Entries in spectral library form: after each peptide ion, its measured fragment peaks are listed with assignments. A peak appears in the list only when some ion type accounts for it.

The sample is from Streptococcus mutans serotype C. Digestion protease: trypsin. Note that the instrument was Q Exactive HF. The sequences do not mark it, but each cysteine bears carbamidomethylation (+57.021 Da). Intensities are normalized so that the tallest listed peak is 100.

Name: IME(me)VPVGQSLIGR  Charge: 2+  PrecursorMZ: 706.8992
926.5392[100%] y9
388.1890[31%] b3
245.1312[29%] b2
217.1373[16%] a2
730.4182[11%] y7
175.1186[9%] y1
1168.6616[9%] y11
1025.6028[9%] y10
463.7723[8%] y9^2
104.0527[7%] immonium M
829.4798[3%] y8
908.5290[3%] y9-H2O
909.5164[2%] y9-NH3
101.0708[2%] immonium Q
584.3110[2%] b5
Match confidence: 90%